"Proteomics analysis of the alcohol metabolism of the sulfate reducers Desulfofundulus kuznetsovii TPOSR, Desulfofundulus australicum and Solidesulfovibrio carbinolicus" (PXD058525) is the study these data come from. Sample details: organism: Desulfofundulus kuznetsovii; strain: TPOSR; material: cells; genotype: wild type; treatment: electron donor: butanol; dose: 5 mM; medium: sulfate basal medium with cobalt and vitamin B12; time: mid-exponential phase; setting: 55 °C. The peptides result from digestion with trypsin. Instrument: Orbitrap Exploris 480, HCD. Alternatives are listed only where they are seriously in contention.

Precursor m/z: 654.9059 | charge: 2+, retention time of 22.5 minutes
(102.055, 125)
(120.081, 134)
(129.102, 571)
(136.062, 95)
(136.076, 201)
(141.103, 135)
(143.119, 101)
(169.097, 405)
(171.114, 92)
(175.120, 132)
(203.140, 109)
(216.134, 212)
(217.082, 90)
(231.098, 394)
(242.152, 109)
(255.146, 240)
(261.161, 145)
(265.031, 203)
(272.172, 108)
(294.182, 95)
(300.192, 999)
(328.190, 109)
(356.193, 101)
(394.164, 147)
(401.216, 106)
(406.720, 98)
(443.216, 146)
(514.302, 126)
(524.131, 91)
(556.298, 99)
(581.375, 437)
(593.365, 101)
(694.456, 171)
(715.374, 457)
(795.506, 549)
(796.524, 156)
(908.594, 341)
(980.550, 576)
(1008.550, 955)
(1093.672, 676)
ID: SKGQITLPLPVR
P(correct): 99%
Modifications: none | Formula: C59H105N17O16 | Error: +3.6 ppm | Cleavages seen: 6 of 11 | Protein match: SpoVT-AbrB domain-containing protein (SAMN02745219_00128, A0A1M6AG85) | Residues: 8-19 | Observed mass: 1307.797 Da | Order not fixed by the main ion series: S1-K2, G3-Q4, P8-V11
Peaks accounted for:
(102.055, 125) none
(120.081, 134) none
(129.102, 571) none
(136.062, 95) none
(136.076, 201) none
(141.103, 135) none
(143.119, 101) none
(169.097, 405) none
(171.114, 92) none
(175.120, 132) y1
(203.140, 109) none
(216.134, 212) b2
(217.082, 90) none
(231.098, 394) none
(242.152, 109) none
(255.146, 240) b3-H2O
(261.161, 145) none
(265.031, 203) none
(272.172, 108) none
(294.182, 95) none
(300.192, 999) none
(328.190, 109) none
(356.193, 101) none
(394.164, 147) none
(401.216, 106) b4
(406.720, 98) none
(443.216, 146) none
(514.302, 126) b5
(524.131, 91) none
(556.298, 99) none
(581.375, 437) y5
(593.365, 101) none
(694.456, 171) y6
(715.374, 457) none
(795.506, 549) y7
(796.524, 156) none
(908.594, 341) y8
(980.550, 576) none
(1008.550, 955) none
(1093.672, 676) y10